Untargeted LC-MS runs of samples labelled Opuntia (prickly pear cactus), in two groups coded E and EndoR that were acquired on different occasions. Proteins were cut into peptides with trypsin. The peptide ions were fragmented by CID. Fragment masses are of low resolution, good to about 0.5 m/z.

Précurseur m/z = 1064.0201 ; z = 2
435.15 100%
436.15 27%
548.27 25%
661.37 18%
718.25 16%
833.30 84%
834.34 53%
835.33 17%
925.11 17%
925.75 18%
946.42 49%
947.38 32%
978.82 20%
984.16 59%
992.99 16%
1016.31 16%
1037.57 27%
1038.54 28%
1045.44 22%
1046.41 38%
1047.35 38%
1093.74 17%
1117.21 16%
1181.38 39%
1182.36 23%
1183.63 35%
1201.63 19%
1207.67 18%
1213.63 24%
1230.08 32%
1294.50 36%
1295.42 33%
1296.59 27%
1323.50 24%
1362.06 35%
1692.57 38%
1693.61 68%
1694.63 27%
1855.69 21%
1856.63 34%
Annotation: 435.15 [y3 +YPR]; 548.27 [y4 +I]; 661.37 [y5 +I]; 718.25 [y6 +G]; 833.30 [y7 +N[Deamidated]]; 946.42 [y8 +L]; 1045.44 [y9 +V]; 1181.38 [b10]; 1294.50 [b11 +L]; 1692.57 [b15]; 1855.69 [b16 +Y]; 436.15 [y3 isotope]; 834.34 [y7 isotope]; 947.38 [y8 isotope]; 1182.36 [b10 isotope]; 1295.42 [b11 isotope]
Sequence: LAEYMTDEEVLN[Deamidated]GIIYPR - good
Molecular formula: C95H147N21O32S; Neutral mass: 2126.026 Da; Residues whose order the peaks leave open: L1-E9, P17-R18